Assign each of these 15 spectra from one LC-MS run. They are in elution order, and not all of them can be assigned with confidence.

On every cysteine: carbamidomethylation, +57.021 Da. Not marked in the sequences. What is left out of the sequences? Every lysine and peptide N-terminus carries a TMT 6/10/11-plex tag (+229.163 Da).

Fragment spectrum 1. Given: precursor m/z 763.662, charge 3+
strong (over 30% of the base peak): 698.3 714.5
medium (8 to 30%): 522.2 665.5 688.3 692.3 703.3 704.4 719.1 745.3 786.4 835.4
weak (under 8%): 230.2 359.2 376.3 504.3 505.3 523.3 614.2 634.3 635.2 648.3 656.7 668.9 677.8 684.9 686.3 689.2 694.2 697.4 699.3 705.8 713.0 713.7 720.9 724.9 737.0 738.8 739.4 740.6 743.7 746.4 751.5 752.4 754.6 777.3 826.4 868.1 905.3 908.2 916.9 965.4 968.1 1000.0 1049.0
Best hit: EPSAYQSSTRS(+79.97)PS(+79.97)PYSR
Conf.: 90%
Competing matches: none
Formula: C88[13C]4H144N25[15N]O38P2
Matched intensity: 23%
Protein match: Cyclin-dependent kinase 12 (CDK12, Q9NYV4)
Labelled peaks: b1 at 359.2 | y4 at 522.2 | y4 M+1 at 523.3 | b10++ at 668.9 | y6-H3PO4 at 688.3 | b11-H3PO4++ at 703.3 | y6 at 786.4 | b13-H3PO4++ at 835.4 | b15-H3PO4++ at 965.4 | b16-H2O++ at 1049.0

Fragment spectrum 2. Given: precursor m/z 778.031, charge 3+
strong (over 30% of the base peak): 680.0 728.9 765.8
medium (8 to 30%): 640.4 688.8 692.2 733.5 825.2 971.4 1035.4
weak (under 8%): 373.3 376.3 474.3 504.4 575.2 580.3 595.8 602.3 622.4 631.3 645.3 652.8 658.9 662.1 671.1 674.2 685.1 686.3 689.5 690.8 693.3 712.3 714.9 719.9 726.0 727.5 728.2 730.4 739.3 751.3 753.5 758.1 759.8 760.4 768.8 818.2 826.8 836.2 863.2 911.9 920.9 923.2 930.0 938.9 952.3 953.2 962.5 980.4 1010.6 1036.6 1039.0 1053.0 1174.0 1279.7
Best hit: SNVSS(+79.97)PATPTASSSSSTTPTR
Conf.: 75%
Competing matches: SNVS(+79.97)SPATPTASSSSSTTPTR (20%); S(+79.97)NVSSPATPTASSSSSTTPTR (5%)
Protein match: TP53-binding protein 1 (TP53BP1, Q12888)
Labelled peaks for the first candidate: y3 at 373.3 | y4 at 474.3 | y5 at 575.2 | y13++ at 640.4 | y16-H2O++ at 765.8 | b18-H2O++ at 971.4 | y10 at 1010.6 | b8-H2O at 1035.4 | b8-H2O M+1 at 1036.6 | y13 at 1279.7

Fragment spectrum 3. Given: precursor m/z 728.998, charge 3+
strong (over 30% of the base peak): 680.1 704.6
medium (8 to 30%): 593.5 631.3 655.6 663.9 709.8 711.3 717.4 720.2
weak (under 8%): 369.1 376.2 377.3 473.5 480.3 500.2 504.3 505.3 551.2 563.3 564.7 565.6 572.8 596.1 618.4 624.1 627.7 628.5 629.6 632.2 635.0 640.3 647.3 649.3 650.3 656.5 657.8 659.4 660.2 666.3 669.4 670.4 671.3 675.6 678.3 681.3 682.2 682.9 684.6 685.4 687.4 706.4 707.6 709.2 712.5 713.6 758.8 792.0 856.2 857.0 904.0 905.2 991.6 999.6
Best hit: EHQEMDEGS(+79.97)QSLEK
Conf.: 60%
Competing matches: EHQEMDEGSQS(+79.97)LEK (30%)
Protein match: Protein ELYS (AHCTF1, Q8WYP5)
Labelled peaks for the first candidate: y1 at 376.2 | y2 at 505.3 | b8++ at 593.5 | y3 at 618.4 | b12-H3PO4++ at 792.0 | b6 at 999.6

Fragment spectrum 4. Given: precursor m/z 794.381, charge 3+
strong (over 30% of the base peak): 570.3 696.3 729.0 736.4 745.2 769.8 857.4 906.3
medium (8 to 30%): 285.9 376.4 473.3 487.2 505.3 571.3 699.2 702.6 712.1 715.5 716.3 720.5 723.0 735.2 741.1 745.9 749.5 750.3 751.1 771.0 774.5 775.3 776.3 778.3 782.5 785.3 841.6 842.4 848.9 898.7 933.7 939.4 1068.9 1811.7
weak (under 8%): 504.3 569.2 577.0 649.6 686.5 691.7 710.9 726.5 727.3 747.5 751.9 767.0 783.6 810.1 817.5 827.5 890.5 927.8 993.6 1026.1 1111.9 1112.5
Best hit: AAQSNENLSDS(+79.97)QQEPPK
Conf.: 40%
Competing matches: AAQSNENLS(+79.97)DSQQEPPK (35%); AAQS(+79.97)NENLSDSQQEPPK (15%)
Protein match: YLP motif-containing protein 1 (YLPM1, P49750)
Labelled peaks for the first candidate: y3++ at 285.9 | y1 at 376.4 | y2 at 473.3 | b4-H2O at 569.2 | y3 at 570.3 | y3 M+1 at 571.3 | y4 at 699.2 | y11-H3PO4++ at 727.3 | b12-H3PO4++ at 729.0 | y11++ at 776.3 | y5 at 827.5 | y13-H3PO4++ at 848.9 | b14-H3PO4++ at 857.4 | b14++ at 906.3 | b14 at 1811.7

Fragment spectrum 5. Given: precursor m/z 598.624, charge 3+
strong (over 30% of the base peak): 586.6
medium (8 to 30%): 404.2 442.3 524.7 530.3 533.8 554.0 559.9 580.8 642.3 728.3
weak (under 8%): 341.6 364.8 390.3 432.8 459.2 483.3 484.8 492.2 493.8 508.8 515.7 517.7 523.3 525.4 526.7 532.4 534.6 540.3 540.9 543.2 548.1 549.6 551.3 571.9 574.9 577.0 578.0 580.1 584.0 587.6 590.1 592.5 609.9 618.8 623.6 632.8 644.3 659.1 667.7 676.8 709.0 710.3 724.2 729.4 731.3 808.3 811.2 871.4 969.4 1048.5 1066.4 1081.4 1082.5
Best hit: NDAPTPGT(+79.97)STTPGLR
Conf.: 50%
Competing matches: NDAPTPGTS(+79.97)TTPGLR (35%); NDAPT(+79.97)PGTSTTPGLR (5%)
Protein match: Transducin-like enhancer protein 3 (TLE3, Q04726)
Labelled peaks for the first candidate: y4 at 442.3 | b2 at 459.2 | b8-H3PO4++ at 483.3 | y10-H3PO4++ at 484.8 | y10-H2O++ at 524.7 | b9-H3PO4++ at 526.7 | b3 at 530.3 | b8++ at 532.4 | y10++ at 533.8 | b5-H2O at 710.3 | b5 at 728.3 | b5 M+1 at 729.4 | y7 at 731.3 | y9-H3PO4 at 871.4 | y9 at 969.4

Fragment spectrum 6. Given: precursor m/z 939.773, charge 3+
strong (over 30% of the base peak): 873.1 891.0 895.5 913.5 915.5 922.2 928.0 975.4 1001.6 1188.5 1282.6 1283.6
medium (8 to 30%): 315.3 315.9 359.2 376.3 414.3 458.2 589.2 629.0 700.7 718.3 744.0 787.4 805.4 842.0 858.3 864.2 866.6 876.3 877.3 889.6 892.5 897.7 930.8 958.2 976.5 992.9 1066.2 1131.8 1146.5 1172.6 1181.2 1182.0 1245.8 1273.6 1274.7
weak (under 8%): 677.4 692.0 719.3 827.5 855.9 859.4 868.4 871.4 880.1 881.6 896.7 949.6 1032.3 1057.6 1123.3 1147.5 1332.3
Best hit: EVMESAVGNSSGSGQNEES(+79.97)PRK
Conf.: 90%
Competing matches: none
Formula: C105[13C]8H188N31[15N]2O46PS
Matched intensity: 32%
Protein match: F-box only protein 28 (FBXO28, Q9NVF7)
Labelled peaks: y3++ at 315.3 | b1 or y1-NH3 at 359.2 | y1 at 376.3 | y5-H3PO4++ at 414.3 | b2 at 458.2 | b3 at 589.2 | y9++ at 677.4 | y18+++ or y11-H3PO4++ at 700.7 | b4 at 718.3 | b4 M+1 at 719.3 | y12-H3PO4++ or y19+++ at 744.0 | b5 at 805.4 | b6-H2O at 858.3 | b6 at 876.3 | b6 M+1 at 877.3 | y15++ at 922.2 | y17-H3PO4++ at 958.2 | b7 at 975.4 | b7 M+1 at 976.5 | y18-H3PO4++ at 1001.6 | b8 at 1032.3 | y19-H3PO4++ at 1066.2 | b9 at 1146.5 | b9 M+1 at 1147.5 | b21-H3PO4++ at 1172.6

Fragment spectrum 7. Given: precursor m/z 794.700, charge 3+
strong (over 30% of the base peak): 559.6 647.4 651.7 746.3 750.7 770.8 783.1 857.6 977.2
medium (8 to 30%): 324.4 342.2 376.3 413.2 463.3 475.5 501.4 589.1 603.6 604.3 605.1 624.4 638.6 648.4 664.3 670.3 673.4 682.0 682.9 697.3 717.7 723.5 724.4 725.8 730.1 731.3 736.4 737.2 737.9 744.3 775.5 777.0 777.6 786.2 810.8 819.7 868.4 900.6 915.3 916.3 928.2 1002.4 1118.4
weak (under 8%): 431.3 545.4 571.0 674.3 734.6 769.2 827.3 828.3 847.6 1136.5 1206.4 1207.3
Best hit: DAPTS(+79.97)PASVASSSST(+79.97)PSSK
Conf.: 75%
Competing matches: DAPT(+79.97)SPASVASSSST(+79.97)PSSK (10%)
Protein match: Transducin-like enhancer protein 3 (TLE3, Q04726)
Labelled peaks for the first candidate: y4++ at 324.4 | y1 at 376.3 | y2 at 463.3 | y8++ at 545.4 | b9-H2O++ at 559.6 | y9++ at 589.1 | b10++ at 603.6 | y10++ at 624.4 | y4 at 647.4 | y4 M+1 at 648.4 | b12-H2O++ at 682.0 | y12++ at 717.7 | b13++ at 734.6 | b15-H3PO4++ at 819.7 | y5 at 828.3 | y6 at 915.3 | y7 at 1002.4 | b10 at 1206.4

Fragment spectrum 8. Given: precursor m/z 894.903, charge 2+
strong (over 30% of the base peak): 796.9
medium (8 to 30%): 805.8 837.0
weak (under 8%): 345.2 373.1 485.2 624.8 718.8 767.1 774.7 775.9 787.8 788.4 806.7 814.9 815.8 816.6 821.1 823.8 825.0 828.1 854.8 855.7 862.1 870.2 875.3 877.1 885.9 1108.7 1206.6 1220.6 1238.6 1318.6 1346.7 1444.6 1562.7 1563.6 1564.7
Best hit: DAS(+79.97)PINRWS(+79.97)PTR
Conf.: 85%
Competing matches: DAS(+79.97)PINRWSPT(+79.97)R (5%)
Formula: C68[13C]4H116N21[15N]O27P2
Matched intensity: 11%
Protein match: Serine/threonine-protein kinase PRP4 homolog (PRP4K, Q13523)
Labelled peaks for the first candidate: b1 at 345.2 | b3-H3PO4 at 485.2 | p-H2O++ at 885.9 | y9-H3PO4 at 1108.7 | y9 at 1206.6 | b9-H3PO4 at 1318.6 | y11-H3PO4 at 1346.7 | y11 at 1444.6

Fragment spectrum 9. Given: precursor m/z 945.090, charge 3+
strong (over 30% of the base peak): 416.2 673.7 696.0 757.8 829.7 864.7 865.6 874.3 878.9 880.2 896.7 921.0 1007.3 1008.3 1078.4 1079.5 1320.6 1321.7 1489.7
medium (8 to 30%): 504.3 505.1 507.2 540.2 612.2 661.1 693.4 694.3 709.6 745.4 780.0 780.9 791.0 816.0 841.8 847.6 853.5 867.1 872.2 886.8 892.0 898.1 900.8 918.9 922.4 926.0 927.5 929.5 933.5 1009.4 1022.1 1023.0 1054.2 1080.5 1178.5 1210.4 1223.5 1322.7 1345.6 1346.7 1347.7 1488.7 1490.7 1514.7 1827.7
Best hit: GEPPT(+79.97)PPS(+79.97)PAPAPAVAPGGSSESSSGR
Conf.: 90%
Competing matches: none
Formula: C111[13C]4H184N31[15N]O47P2
Matched intensity: 40%
Protein match: Protein capicua homolog (CIC, Q96RK0)
Labelled peaks: b2 at 416.2 | y11++ at 504.3 | y15++ at 673.7 | b5-H3PO4 at 693.4 | b5-H3PO4 M+1 at 694.3 | y17++ at 757.8 | b14-H3PO4++ at 780.0 | b15-H3PO4++ at 829.7 | y19++ at 841.8 | y9 at 853.5 | b15++ at 878.9 | y11 at 1007.3 | y22++ at 1022.1 | b20-H2O++ or b8-H3PO4 at 1054.2 | y12 at 1078.4 | b10 at 1320.6 | y15 at 1345.6 | y15 M+1 at 1346.7 | b12 at 1488.7

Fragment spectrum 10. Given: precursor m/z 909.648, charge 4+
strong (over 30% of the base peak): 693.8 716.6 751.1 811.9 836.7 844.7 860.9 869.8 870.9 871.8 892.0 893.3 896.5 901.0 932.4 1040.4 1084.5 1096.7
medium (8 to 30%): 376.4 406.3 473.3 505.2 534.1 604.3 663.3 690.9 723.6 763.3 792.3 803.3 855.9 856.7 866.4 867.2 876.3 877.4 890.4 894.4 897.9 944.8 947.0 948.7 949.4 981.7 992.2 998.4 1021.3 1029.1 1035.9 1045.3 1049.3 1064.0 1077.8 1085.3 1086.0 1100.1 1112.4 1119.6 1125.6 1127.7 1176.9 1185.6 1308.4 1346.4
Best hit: AAFTT(+79.97)PDHAPLS(+79.97)PQSSVASSGSEQTEEQGSSR
Conf.: 25%
Competing matches: AAFTT(+79.97)PDHAPLSPQSS(+79.97)VASSGSEQTEEQGSSR (10%); AAFTT(+79.97)PDHAPLSPQS(+79.97)SVASSGSEQTEEQGSSR (10%); AAFT(+79.97)TPDHAPLS(+79.97)PQSSVASSGSEQTEEQGSSR (5%)
Labelled peaks for the first candidate: y4 at 406.3 | y5 at 534.1 | y6 at 663.3 | b11++ at 716.6 | b12-H3PO4++ at 751.1 | y7 at 792.3 | y8-NH3 at 876.3 | y8 at 893.3 | y8 M+1 at 894.4 | y9 at 1021.3 | b17++ at 1049.3 | b18++ at 1084.5 | b23++ at 1308.4

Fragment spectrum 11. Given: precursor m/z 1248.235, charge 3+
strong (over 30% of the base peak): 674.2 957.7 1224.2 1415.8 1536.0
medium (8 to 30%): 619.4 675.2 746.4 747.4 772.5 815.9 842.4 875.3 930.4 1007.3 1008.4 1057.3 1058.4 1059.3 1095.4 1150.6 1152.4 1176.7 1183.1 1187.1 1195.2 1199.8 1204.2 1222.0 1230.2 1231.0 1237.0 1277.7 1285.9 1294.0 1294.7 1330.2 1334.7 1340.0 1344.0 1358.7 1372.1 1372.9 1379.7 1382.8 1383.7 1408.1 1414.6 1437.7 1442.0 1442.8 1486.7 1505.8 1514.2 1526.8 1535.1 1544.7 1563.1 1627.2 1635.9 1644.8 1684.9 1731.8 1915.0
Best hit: EGETQGVAFEHESPADFQNSQS(+79.97)PVQDQDK
Conf.: 85%
Competing matches: none
Formula: C150[13C]8H239N40[15N]2O61P
Matched intensity: 27%
Protein match: RNA-binding protein 6 (RBM6, P78332)
Labelled peaks: y3 at 619.4 | a5 at 746.4 | b12++ at 772.5 | b13++ at 815.9 | b7 at 930.4 | b16++ at 957.7 | y15++ or y16-H3PO4++ at 1008.4 | y16++ at 1057.3 | y7 at 1058.4 | y7 M+1 at 1059.3 | b18++ at 1095.4 | b19++ at 1152.4 | b10 at 1277.7 | b22-H3PO4++ at 1294.0 | b23-H2O++ at 1382.8 | b11 at 1414.6 | b26++ at 1563.1 | y13-H3PO4 at 1731.8

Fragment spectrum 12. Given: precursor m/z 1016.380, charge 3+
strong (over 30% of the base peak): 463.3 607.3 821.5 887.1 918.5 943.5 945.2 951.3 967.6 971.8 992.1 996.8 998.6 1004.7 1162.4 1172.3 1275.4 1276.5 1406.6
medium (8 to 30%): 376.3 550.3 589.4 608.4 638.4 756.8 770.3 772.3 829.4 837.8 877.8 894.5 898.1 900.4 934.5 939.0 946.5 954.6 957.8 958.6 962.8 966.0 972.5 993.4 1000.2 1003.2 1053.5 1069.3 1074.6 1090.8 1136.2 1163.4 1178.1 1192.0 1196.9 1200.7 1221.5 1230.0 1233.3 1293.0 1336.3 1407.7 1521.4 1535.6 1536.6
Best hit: DSGS(+79.97)DEDFLMEDDDDS(+79.97)DYGSSK
Conf.: 50%
Competing matches: DS(+79.97)GSDEDFLMEDDDDS(+79.97)DYGSSK (45%)
Protein match: Nuclear ubiquitous casein and cyclin-dependent kinase substrate 1 (NUCKS1, Q9H1E3)
Labelled peaks for the first candidate: y1 at 376.3 | y2 at 463.3 | y3 at 550.3 | y4-H2O or b9-H3PO4++ at 589.4 | y4 at 607.3 | y4 M+1 at 608.4 | y11++ at 756.8 | y5 at 770.3 | y12-H3PO4++ at 772.3 | y12++ at 821.5 | y13-H2O++ at 877.8 | y13++ at 887.1 | y14-H3PO4++ at 894.5 | b6 at 900.4 | y14-H2O++ at 934.5 | y14++ at 943.5 | b15++ at 998.6 | y16++ at 1074.6 | b8 at 1162.4 | b8 M+1 at 1163.4 | b18-H3PO4++ at 1172.3 | y18++ at 1196.9 | b19-H3PO4++ at 1200.7 | b9 at 1275.4 | b9 M+1 at 1276.5 | b20++ at 1293.0 | b10 at 1406.6 | b10 M+1 at 1407.7 | b11 at 1535.6 | b11 M+1 at 1536.6

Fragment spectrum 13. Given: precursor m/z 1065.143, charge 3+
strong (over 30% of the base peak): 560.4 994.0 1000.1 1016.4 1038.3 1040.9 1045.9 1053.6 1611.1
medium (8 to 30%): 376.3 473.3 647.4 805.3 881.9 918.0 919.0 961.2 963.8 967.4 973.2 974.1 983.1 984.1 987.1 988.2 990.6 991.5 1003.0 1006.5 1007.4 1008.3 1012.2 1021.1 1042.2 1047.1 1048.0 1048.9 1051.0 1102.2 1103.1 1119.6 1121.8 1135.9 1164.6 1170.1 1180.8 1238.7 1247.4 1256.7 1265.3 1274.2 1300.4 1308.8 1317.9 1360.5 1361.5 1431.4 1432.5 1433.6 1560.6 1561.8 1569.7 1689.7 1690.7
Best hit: FDDS(+79.97)DTEQIAEEGDDNLANSASPSK
Conf.: 65%
Competing matches: FDDSDT(+79.97)EQIAEEGDDNLANSASPSK (25%)
Protein match: 1-phosphatidylinositol 3-phosphate 5-kinase (PIKFYVE, Q9Y2I7)
Labelled peaks for the first candidate: y1 at 376.3 | y3 at 560.4 | y4 at 647.4 | y6 at 805.3 | y15++ at 881.9 | y17++ at 974.1 | y8 at 990.6 | y18++ at 1038.3 | b16++ at 1045.9 | b17-H3PO4++ at 1053.6 | b20++ at 1238.7 | b8 at 1247.4 | b21++ at 1274.2 | b22-H2O++ at 1308.8 | b22++ at 1317.9 | b10 at 1431.4 | b10 M+1 at 1432.5 | b11 at 1560.6 | b12 at 1689.7 | b12 M+1 at 1690.7

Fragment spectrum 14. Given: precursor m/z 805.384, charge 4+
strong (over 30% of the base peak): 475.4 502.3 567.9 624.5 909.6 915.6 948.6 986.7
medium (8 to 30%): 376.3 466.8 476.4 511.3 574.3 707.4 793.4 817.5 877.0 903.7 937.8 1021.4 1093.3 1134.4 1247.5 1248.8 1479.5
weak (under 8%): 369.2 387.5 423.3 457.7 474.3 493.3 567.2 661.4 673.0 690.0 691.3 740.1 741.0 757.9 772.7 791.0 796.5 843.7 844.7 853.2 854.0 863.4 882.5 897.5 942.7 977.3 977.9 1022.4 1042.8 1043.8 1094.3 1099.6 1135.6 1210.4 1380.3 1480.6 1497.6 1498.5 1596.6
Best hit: DSGSDTASAIIPSTTPSVDS(+79.97)DDESVVK
Conf.: 50%
Competing matches: DSGSDTASAIIPSTTPS(+79.97)VDSDDESVVK (25%); DSGSDTASAIIPSTTPSVDSDDES(+79.97)VVK (20%)
Protein match: Rab11 family-interacting protein 1 (RAB11FIP1, Q6WKZ4)
Labelled peaks for the first candidate: y1 at 376.3 | y2 at 475.4 | y2 M+1 at 476.4 | b10++ at 567.9 | y3 at 574.3 | b11++ at 624.5 | y4 at 661.4 | b5 at 691.3 | b13-H2O++ at 707.4 | b14-H2O++ at 757.9 | y12++ at 793.4 | b15++ at 817.5 | y13++ at 843.7 | b7 at 863.4 | b17++ at 909.6 | y15++ at 937.8 | y16++ at 986.7 | b9 at 1021.4 | b9 M+1 at 1022.4 | y17++ at 1042.8 | y18++ at 1099.6 | b10 at 1134.4 | b10 M+1 at 1135.6 | b11 at 1247.5

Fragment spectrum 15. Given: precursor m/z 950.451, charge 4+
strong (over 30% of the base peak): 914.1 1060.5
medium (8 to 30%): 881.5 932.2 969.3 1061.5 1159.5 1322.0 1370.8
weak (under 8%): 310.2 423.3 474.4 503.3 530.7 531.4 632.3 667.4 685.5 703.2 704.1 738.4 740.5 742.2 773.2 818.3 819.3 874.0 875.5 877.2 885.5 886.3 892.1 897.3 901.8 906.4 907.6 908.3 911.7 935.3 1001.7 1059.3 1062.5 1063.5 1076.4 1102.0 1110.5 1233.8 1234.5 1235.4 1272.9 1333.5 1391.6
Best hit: SADEADELPPDLPKPPS(+79.97)PAPSS(+79.97)EDPGLAQPR
Conf.: 50%
Competing matches: SADEADELPPDLPKPPS(+79.97)PAPS(+79.97)SEDPGLAQPR (40%)
Protein match: Bromo adjacent homology domain-containing 1 protein (BAHD1, Q8TBE0)
Labelled peaks for the first candidate: b8++ at 530.7 | y12++ at 667.4 | y7 at 738.4 | y19+++ at 773.2 | b6 at 818.3 | b6 M+1 at 819.3 | y22+++ or y23-H3PO4+++ at 881.5 | y23+++ at 914.1 | y17++ at 932.2 | b14++ at 969.3 | b8 at 1060.5 | b8 M+1 at 1061.5 | y19++ at 1159.5 | y22++ at 1322.0

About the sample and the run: Taxon: Homo sapiens. Sample conditions: strain: HEK293T; material: cells; extract: phosphopeptide enrichment (Fe-NTA); fraction: 3. Cleaved with trypsin. Fragmentation: CID; instrument: Orbitrap Fusion Lumos. MS2 resolution: low (0.5 m/z tolerance).